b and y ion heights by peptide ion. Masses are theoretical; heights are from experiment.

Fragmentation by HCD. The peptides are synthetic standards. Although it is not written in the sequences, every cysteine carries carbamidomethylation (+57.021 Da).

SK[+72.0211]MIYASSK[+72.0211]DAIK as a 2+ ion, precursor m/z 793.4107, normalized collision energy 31
[147.113 10] = y1+;
[260.197 2] = y2+;
[288.155 100] = b2+;
[331.234 6] = y3+;
[419.196 61] = b3+;
[427.210 2] = b7++;
[446.261 7] = y4+;
[527.774 1] = y9++;
[532.280 6] = b4+;
[646.377 6] = y5+;
[649.837 1] = y11++;
[720.358 1] = b12++;
[733.409 3] = y6+;
[766.380 1] = b6+;
[820.441 16] = y7+;
[853.412 2] = b7+;
[891.478 30] = y8+;
[940.444 2] = b8+;
[1054.542 52] = y9+;
[1167.626 19] = y10+;
[1298.666 18] = y11+

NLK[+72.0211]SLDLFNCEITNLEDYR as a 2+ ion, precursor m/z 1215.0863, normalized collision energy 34
[175.119 64] = y1+;
[228.134 20] = b2+;
[338.182 100] = y2+;
[428.250 53] = b3+;
[453.209 11] = y3+;
[515.282 11] = b4+;
[582.252 16] = y4+;
[809.379 14] = y6+;
[910.427 22] = y7+;
[1023.511 11] = y8+;
[1152.553 13] = y9+

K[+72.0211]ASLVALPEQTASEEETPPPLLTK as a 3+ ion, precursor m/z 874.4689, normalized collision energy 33
[147.113 9] = y1+;
[248.160 10] = y2+;
[272.160 17] = b2+;
[334.721 3] = y6++;
[359.193 14] = b3+;
[361.245 12] = y3+;
[383.247 9] = y7++;
[472.277 7] = b4+;
[474.329 1] = y4+;
[571.345 7] = b5+;
[571.381 10] = y5+;
[605.838 2] = b11++;
[642.382 16] = b6+;
[668.434 36] = y6+;
[755.466 20] = b7+;
[765.487 100] = y7+;
[866.535 21] = y8+;
[995.577 8] = y9+;
[1124.620 12] = y10+;
[1253.662 5] = y11+;
[1340.694 12] = y12+;
[1411.731 5] = y13+;
[1512.779 2] = y14+

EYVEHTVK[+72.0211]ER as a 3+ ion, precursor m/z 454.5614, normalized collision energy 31
[152.584 1] = y2++;
[175.119 30] = y1+;
[252.642 6] = y3++;
[293.113 4] = b2+;
[302.177 5] = y4++;
[304.162 24] = y2+;
[352.701 1] = y5++;
[421.230 100] = y6++;
[429.703 1] = b7++;
[485.751 50] = y7++;
[504.278 75] = y3+;
[521.224 1] = b4+;
[535.285 81] = y8++;
[603.346 46] = y4+;
[616.817 8] = y9++;
[658.283 1] = b5+;
[704.394 83] = y5+;
[841.453 18] = y6+;
[858.399 1] = b7+;
[970.495 6] = y7+

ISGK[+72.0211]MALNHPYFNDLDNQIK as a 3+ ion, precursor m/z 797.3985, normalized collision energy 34
[147.113 38] = y1+;
[201.123 55] = b2+;
[258.145 37] = b3+;
[260.197 19] = y2+;
[388.255 7] = y3+;
[458.261 11] = b4+;
[502.298 37] = y4+;
[617.325 15] = y5+;
[660.339 17] = b6+;
[683.836 12] = y11++;
[730.409 26] = y6+;
[752.365 12] = y12++;
[845.436 13] = y7+;
[865.928 11] = y14++;
[901.447 33] = y15++;
[959.479 15] = y8+;
[966.967 22] = y16++;
[1095.536 13] = y18++;
[1106.548 24] = y9+;
[1139.052 25] = y19++;
[1269.611 18] = y10+;
[1366.664 100] = y11+

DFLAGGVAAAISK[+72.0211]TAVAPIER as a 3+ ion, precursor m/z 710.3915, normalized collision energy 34
[175.119 32] = y1+;
[257.653 8] = y4++;
[263.103 100] = b2+;
[304.162 4] = y2+;
[376.187 40] = b3+;
[417.246 4] = y3+;
[447.224 10] = b4+;
[504.245 3] = b5+;
[514.298 73] = y4+;
[528.806 3] = y9++;
[561.267 9] = b6+;
[585.336 78] = y5+;
[660.335 10] = b7+;
[684.404 81] = y6+;
[731.372 8] = b8+;
[755.441 70] = y7+;
[802.409 9] = b9+;
[856.489 93] = y8+;
[873.446 9] = b10+;
[986.531 5] = b11+;
[1056.605 24] = y9+;
[1143.637 58] = y10+;
[1256.721 20] = y11+;
[1327.758 16] = y12+;
[1398.795 8] = y13+;
[1469.832 7] = y14+